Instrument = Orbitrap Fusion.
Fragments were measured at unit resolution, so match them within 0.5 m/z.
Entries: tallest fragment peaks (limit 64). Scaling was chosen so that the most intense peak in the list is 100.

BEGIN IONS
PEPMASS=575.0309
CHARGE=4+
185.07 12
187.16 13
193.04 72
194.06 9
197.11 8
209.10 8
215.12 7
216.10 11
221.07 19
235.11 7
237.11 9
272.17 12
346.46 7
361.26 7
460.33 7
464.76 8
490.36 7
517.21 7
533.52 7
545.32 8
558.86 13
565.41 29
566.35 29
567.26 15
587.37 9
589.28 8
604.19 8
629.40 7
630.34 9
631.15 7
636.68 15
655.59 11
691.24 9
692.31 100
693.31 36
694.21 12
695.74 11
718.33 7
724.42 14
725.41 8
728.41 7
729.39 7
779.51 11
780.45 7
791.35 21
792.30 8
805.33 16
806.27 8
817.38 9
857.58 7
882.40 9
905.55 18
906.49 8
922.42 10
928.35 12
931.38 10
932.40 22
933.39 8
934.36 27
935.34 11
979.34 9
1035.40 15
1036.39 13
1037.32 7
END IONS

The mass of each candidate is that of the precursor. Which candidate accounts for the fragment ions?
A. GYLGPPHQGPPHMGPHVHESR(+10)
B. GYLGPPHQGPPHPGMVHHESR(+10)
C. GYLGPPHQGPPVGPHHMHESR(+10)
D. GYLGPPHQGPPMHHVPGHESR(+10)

Option D: GYLGPPHQGPPMHHVPGHESR(+10). Compare the matched b and y ions: 14 for A, 13 for B, 14 for C and 17 for D.

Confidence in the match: 0.99
Matched peaks: 185.07 = y1, 193.04 = a2, 221.07 = b2, 272.17 = y2, 464.76 = y8^2, 655.59 = y18^3, 692.31 = y6, 693.31 = y6 iso1, 695.74 = y12^2, 724.42 = y13^2, 779.51 = y14-18^2, 791.35 = y7, 792.30 = y7 iso1, 905.55 = y16^2, 928.35 = y8